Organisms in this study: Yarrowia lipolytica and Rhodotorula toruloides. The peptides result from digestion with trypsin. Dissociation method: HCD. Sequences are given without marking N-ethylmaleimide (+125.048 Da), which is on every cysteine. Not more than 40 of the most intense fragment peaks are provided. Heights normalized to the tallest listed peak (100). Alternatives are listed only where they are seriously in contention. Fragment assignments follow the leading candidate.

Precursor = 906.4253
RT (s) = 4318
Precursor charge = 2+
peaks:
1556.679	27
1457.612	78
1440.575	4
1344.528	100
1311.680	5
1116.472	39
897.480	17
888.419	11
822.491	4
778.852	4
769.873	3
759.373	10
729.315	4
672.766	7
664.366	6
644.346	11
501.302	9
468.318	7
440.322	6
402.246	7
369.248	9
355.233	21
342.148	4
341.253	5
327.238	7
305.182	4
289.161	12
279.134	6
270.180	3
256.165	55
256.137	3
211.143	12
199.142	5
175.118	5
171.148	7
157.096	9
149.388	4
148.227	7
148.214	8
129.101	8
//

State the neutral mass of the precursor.
Subtract 1.00728 from the m/z and multiply the result by 2: 1810.836 Da.

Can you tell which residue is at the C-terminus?
It is arginine (R).

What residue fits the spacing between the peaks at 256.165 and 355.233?
The gap is 99.068, which matches valine (V), residue mass 99.068.

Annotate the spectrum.
175.118: y1+
289.161: y2+
402.246: y3+
644.346: y5+
759.373: y6+
888.419: y7+
1116.472: y8+
1344.528: y9+
672.766: y9++
1457.612: y10+
729.315: y10++
1556.679: y11+
157.096: b2+
256.165: b3+
355.233: b4+
468.318: b5+
1440.575: y10-NH3+
129.101: a2+
327.238: a4+
440.322: a5+
171.148: VV-CO internal
199.142: VV internal
342.148: LC internal

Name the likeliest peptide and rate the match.
GVVVLCCEDNQINR - almost certain

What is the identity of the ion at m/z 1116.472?
m/z 1116.472 is y8+: the last 8 residues (CEDNQINR), charge 1+.

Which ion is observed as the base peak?
That peak, m/z 1344.528, is y9+: the last 9 residues (CCEDNQINR), charge 1+.

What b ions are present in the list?
b2, b3, b4 and b5.

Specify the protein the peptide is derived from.
histidine kinase (FGENESH: predicted gene_1.16, A0A0K3C6R1, Rhodotorula toruloides), residues 972 to 985.